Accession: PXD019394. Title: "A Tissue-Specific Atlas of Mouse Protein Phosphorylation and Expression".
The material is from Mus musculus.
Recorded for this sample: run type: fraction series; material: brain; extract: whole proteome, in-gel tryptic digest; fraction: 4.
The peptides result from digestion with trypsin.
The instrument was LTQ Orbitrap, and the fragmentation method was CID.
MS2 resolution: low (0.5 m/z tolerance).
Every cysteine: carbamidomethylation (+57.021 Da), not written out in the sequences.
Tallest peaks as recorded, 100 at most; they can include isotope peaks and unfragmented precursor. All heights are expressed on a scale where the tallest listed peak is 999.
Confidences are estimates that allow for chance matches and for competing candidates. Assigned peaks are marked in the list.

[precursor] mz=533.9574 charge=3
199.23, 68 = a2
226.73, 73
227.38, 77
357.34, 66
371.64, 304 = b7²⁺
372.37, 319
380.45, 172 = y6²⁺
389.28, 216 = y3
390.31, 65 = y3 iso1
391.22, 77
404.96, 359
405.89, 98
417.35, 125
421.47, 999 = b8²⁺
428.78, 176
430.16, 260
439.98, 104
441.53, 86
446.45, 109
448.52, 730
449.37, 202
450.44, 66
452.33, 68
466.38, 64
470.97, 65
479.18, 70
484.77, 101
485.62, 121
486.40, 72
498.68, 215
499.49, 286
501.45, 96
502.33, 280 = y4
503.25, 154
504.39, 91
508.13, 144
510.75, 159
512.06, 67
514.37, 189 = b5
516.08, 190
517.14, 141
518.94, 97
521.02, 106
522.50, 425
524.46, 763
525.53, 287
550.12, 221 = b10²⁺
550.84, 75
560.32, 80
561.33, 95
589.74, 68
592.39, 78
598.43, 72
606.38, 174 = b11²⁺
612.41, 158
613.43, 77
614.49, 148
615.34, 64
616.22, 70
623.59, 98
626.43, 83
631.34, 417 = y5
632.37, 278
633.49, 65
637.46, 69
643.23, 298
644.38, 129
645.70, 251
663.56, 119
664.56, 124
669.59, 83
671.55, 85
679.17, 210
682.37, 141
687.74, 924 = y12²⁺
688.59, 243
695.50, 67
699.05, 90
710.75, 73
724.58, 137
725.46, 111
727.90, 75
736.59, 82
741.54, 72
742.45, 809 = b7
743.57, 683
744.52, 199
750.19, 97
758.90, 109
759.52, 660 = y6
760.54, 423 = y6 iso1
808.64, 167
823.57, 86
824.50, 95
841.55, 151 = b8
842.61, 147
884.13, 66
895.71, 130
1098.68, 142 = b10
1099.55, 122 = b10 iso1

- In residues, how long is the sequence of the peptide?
  Length: 14 residues.

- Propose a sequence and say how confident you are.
  IIEGTEVVQEIQNK
Probability: 99%

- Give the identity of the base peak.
  You are looking at b8²⁺ at m/z 421.47, which corresponds to the first 8 residues (IIEGTEVV), charge 2+.